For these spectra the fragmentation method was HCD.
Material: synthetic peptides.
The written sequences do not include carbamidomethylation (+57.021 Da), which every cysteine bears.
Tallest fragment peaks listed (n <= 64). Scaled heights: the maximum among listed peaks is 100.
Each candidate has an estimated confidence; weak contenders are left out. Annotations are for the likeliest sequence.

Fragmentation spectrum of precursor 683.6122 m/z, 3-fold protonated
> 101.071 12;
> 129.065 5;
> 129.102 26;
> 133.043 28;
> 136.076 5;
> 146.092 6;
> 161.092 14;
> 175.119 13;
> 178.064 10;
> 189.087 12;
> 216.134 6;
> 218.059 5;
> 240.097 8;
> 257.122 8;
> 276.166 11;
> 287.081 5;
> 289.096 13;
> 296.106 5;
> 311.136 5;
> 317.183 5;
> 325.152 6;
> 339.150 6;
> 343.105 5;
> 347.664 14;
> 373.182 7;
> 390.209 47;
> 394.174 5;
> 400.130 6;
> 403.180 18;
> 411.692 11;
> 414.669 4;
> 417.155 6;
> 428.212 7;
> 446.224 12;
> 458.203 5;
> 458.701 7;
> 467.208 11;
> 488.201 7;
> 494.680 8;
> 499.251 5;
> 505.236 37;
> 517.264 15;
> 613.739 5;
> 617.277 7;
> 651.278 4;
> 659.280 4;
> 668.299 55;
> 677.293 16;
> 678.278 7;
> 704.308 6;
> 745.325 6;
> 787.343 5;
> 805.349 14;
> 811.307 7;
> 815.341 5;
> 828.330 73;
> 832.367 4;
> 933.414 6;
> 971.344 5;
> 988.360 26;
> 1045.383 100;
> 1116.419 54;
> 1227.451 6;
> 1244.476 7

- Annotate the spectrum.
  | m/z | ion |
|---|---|
| 175.119 | y1 |
| 276.166 | y2 |
| 390.209 | y3 |
| 505.236 | y4 |
| 668.299 | y5 |
| 828.330 | y6 |
| 414.669 | y6++ |
| 988.360 | y7 |
| 494.680 | y7++ |
| 1045.383 | y8 |
| 1116.419 | y9 |
| 1244.476 | y10 |
| 189.087 | b2 |
| 317.183 | b3 |
| 446.224 | b4 |
| 517.264 | b5 |
| 677.293 | b6 |
| 339.150 | b6++ |
| 805.349 | b7 |
| 403.180 | b7++ |
| 933.414 | b8 |
| 467.208 | b8++ |
| 373.182 | y3-NH3 |
| 651.278 | y5-NH3 |
| 811.307 | y6-NH3 |
| 1227.451 | y10-NH3 |
| 613.739 | y10-H2O++ |
| 428.212 | b4-H2O |
| 499.251 | b5-H2O |
| 659.280 | b6-H2O |
| 787.343 | b7-H2O |
| 394.174 | b7-H2O++ |
| 458.203 | b8-H2O++ |
| 161.092 | a2 |
| 129.065 | int. AG |
| 216.134 | int. SK |
| 218.059 | int. GC |
| 257.122 | int. QQ |
| 289.096 | int. CQ |
| 417.155 | int. CQQ |
| 101.071 | imm Q |
| 133.043 | imm C(cam) |
| 136.076 | imm Y |

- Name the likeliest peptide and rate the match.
  #1 TSKEACQQAGCCYDNTR	secure

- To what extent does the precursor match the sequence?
  Calc. m/z 683.6121, error +0.1 ppm.

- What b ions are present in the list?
  b2, b3, b4, b5, b6, b7 and b8.

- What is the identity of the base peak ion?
  That's y8 at m/z 1045.383, in other words the last 8 residues (GCCYDNTR), charge 1+.